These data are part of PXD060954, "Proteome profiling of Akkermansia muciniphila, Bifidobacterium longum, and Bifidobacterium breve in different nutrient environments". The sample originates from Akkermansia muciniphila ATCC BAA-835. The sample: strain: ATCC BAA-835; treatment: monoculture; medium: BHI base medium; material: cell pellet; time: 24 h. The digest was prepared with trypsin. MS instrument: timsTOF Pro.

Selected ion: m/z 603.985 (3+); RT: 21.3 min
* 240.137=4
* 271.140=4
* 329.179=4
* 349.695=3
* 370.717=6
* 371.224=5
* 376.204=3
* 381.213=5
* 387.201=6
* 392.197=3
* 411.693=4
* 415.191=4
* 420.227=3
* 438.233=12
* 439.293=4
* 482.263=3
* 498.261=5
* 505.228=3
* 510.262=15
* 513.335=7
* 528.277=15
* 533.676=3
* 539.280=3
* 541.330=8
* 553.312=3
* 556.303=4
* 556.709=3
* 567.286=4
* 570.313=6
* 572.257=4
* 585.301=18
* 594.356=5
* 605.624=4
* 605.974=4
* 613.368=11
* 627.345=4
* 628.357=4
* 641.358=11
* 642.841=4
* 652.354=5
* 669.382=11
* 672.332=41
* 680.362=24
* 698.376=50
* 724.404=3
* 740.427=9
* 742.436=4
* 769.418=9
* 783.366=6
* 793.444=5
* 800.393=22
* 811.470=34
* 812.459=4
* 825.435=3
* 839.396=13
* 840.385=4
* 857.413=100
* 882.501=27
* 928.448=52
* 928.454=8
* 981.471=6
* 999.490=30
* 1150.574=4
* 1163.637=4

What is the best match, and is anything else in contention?
AAQGSLIGIAAGQSFGSFK
P(correct): 99%
Close rivals: none in contention

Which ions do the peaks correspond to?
{"857.413": "y8", "698.376": "b8", "672.332": "y6", "811.470": "b9", "999.490": "y10", "882.501": "b10", "680.362": "b8-H2O", "800.393": "y7", "585.301": "y5", "528.277": "b6", "510.262": "b6-H2O", "839.396": "y8-H2O", "438.233": "y4", "613.368": "a7", "641.358": "b7", "928.454": "y9", "387.201": "a5", "981.471": "y10-H2O", "783.366": "y7-NH3", "793.444": "b9-H2O", "381.213": "y3", "271.140": "b3", "415.191": "b5", "840.385": "y8-NH3", "567.286": "y5-H2O", "420.227": "y4-H2O", "825.435": "y17-H2O(2+)"}

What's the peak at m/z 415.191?
m/z 415.191 is b5: the first 5 residues (AAQGS), charge 1+.

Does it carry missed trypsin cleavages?
None.

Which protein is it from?
Outer membrane autotransporter barrel domain protein (Amuc_0687, B2UPY9), residues 809 to 827.

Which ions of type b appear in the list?
b3, b5, b6, b7, b8, b9 and b10.